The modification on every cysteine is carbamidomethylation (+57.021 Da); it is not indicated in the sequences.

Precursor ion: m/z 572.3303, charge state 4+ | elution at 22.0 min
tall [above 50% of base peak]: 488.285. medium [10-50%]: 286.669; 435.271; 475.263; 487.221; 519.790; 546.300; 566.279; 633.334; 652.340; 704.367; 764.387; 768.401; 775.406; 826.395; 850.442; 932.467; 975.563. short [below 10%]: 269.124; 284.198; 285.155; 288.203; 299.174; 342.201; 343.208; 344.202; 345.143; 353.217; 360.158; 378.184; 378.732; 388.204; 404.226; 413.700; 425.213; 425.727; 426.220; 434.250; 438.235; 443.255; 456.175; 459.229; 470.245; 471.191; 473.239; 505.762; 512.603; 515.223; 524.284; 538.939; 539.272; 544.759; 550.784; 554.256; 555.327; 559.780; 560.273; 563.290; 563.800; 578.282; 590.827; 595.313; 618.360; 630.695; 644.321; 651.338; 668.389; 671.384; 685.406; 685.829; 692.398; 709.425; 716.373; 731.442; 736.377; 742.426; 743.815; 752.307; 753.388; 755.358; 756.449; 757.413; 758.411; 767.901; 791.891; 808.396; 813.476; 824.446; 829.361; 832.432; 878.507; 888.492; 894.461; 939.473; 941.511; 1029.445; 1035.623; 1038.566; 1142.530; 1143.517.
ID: VNAIIKLPEGAAAPQAAEARPAK
Estimated confidence: high, 90%
Modifications: none
Elemental formula: C101H172N30O30
Calculated mass: 2285.2856 Da
Precursor mass error: +2.9 ppm
Explained intensity: 11%
Bond coverage: 10 of 22
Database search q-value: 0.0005
Species: Myxococcus xanthus
Stretches of unproven order: V1-A3, P8-G10, Q15-A16, E18-K23
Fragment matches:
519.790: y10^2+
546.300: y11-H2O^2+
768.401: y16^2+ isotope
767.901: y16^2+
1038.566: y10
742.426: y7
888.492: y18^2+
671.384: y6
285.155: b3
590.827: y12^2+
824.446: y17^2+
1035.623: b10
941.511: y9
Likely also present: WGGRENEEAIHFLR, charge 3, m/z 571.96; its peaks: y2 288.203, y3 435.271, y6 756.449, b7 829.361, b9 1029.445, b10 1142.530

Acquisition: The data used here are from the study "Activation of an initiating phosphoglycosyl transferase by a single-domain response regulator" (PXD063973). Sample organism: Myxococcus xanthus DK 1622. Sample conditions: strain: DK1622 background; material: cells. The peptides come from proteins digested with trypsin. Instrument: Orbitrap Exploris 480 (fragmentation by HCD).